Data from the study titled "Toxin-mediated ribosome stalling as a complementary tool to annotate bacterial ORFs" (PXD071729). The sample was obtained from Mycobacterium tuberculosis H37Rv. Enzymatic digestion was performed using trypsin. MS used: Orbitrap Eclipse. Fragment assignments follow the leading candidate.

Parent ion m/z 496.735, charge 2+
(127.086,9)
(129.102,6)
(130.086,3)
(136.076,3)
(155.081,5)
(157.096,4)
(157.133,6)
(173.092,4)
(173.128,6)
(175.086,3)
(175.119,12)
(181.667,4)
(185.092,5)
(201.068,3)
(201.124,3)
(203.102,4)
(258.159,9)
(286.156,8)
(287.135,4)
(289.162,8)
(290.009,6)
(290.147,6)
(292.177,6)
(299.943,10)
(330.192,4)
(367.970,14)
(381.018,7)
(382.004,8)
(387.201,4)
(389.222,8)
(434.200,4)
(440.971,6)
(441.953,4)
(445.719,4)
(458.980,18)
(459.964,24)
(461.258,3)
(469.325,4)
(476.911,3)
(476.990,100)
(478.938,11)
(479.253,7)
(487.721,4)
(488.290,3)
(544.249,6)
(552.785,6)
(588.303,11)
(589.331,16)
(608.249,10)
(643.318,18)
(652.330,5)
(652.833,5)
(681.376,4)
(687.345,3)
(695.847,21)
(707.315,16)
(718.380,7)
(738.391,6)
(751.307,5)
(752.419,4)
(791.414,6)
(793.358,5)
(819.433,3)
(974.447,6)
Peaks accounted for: 175.119 -> y1, 289.162 -> y2, 608.249 -> y5, 707.315 -> y6, 286.156 -> b2, 544.249 -> y5-CH4SO, 643.318 -> y6-CH4SO, 258.159 -> a2, 487.721 -> p-H2O++
Rank 1: VWVM(ox)GDNR (90%)
Modified residues: oxidation on M4
Molecular formula: C42H65N13O13S
Matched intensity: 17%
Backbone bonds with an ion: 4 of 7
Source protein: Signal peptidase I (lepB, P9WKA1)
Residues: 233-240
Taxon: Mycobacterium tuberculosis